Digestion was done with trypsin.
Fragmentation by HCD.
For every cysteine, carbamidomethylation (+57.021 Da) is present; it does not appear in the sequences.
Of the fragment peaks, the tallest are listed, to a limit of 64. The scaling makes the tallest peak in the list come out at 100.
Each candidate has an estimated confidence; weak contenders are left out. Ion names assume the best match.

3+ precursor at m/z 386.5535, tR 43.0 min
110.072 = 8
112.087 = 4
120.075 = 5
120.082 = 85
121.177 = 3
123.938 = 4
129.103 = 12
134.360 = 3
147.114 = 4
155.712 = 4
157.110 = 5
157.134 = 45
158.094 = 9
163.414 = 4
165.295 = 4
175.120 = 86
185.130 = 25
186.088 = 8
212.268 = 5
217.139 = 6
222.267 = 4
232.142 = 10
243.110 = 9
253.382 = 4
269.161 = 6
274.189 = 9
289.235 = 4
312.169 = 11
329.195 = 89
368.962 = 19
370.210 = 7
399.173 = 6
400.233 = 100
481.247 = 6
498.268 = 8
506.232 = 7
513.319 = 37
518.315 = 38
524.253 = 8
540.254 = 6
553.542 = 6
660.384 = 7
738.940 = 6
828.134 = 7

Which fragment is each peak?
175.120 y1
232.142 y2
329.195 y3
400.233 y4
513.319 y5
660.384 y6
185.130 b2
370.210 b4
498.268 b5
157.110 y1-H2O
158.094 y1-NH3
312.169 y3-NH3
481.247 b5-NH3
157.134 a2
186.088 AN internal
243.110 NQ internal
112.087 imm(R-NH3)
120.082 imm(F)

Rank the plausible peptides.
ALANQFLAPGR, almost certain

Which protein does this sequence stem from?
Vesicle transport protein USE1 (USE1, Q9NZ43), residues 84 to 94.